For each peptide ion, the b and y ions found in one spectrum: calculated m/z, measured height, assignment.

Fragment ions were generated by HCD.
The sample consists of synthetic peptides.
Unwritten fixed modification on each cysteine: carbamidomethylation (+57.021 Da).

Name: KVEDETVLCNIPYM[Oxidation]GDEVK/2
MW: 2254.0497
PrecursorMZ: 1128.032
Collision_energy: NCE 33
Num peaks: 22
147.113 5 y1+
228.171 2 b2+
246.181 9 y2+
357.213 15 b3+
375.224 8 y3+
472.240 13 b4+
547.272 15 y5+
601.283 4 b5+
694.308 7 y6+
702.330 13 b6+
801.399 30 b7+
857.371 4 y7+
914.483 23 b8+
954.424 100 y8+
1067.508 4 y9+
1074.514 7 b9+
1181.551 4 y10+
1188.557 16 b10+
1301.641 32 b11+
1341.581 19 y11+
1454.665 15 y12+
1654.781 3 y14+

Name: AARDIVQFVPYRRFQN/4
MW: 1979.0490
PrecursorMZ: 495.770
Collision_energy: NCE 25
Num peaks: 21
133.061 4 y1+
207.608 2 b4++
264.150 2 b5++
313.685 6 b6++
327.507 2 y7+++
377.714 5 b7++
414.210 7 b4+
451.248 3 b8++
452.239 2 y10+++
485.261 2 y11+++
490.757 34 y7++
527.294 49 b5+
540.291 14 y8++
613.332 3 y14+++
613.825 78 y9++
626.362 23 b6+
637.011 3 y15+++
677.854 100 y10++
727.389 5 y11++
754.421 5 b7+
901.489 2 b8+

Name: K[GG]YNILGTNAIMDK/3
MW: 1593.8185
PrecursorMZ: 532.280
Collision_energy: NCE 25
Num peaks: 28
136.074 4 imm Y
147.113 5 y1+
262.140 5 y2+
317.171 1 b4++
346.176 2 y6++
373.713 4 b5++
393.180 13 y3+
396.700 3 y7++
406.208 5 b2+
425.210 4 y8++
452.748 1 b7++
481.752 3 y9++
506.264 14 y4+
509.769 1 b8++
520.251 25 b3+
545.288 6 b9++
577.301 14 y5+
601.830 2 b10++
633.336 100 b4+
667.350 2 b11++
691.344 18 y6+
746.420 12 b5+
792.392 9 y7+
803.441 7 b6+
849.413 69 y8+
904.489 2 b7+
962.498 9 y9+
1089.569 2 b9+

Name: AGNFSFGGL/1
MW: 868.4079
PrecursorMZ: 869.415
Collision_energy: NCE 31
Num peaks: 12
129.066 13 b2+
132.102 17 y1+
189.123 18 y2+
243.109 100 b3+
246.145 33 y3+
390.177 37 b4+
393.213 37 y4+
477.209 32 b5+
480.245 19 y5+
624.278 15 b6+
627.314 12 y6+
681.299 11 b7+

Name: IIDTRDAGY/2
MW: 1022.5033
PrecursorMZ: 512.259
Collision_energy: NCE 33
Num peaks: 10
182.081 12 y1+
227.175 8 b2+
239.103 4 y2+
581.268 3 y5+
682.315 53 y6+
714.378 3 b6+
785.415 2 b7+
797.342 100 y7+
842.437 6 b8+
910.427 26 y8+